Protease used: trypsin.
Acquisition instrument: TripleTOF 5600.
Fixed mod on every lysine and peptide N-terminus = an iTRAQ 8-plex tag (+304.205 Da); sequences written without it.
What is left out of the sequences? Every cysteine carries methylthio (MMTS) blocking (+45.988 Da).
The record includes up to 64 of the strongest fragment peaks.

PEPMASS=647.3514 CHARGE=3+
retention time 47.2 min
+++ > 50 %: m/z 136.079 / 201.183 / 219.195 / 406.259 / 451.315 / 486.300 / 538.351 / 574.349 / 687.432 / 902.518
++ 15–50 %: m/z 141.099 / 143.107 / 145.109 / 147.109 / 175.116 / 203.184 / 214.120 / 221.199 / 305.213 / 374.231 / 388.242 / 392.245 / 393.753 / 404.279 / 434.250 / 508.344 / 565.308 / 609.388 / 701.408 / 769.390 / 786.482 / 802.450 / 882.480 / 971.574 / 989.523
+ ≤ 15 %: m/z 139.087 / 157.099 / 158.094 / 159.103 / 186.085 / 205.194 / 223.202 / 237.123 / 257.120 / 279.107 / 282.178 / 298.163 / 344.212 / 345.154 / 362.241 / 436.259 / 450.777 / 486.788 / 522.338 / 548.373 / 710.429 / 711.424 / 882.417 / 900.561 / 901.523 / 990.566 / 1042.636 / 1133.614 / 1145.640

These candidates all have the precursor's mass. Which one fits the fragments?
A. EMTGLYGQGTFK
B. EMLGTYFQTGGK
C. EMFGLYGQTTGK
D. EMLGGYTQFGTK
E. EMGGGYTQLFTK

Answer: C
Count the b and y ions that match: 2 for A, 3 for B, 7 for C, 3 for D and 2 for E.

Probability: 99%
Annotation:
| m/z | ion |
|---|---|
| 305.213 | whole tag |
| 406.259 | a1 |
| 434.250 | b1 |
| 451.315 | y1 |
| 508.344 | y2 |
| 609.388 | y3 |
| 710.429 | y4 |
| 769.390 | b4 |
| 882.480 | b5 |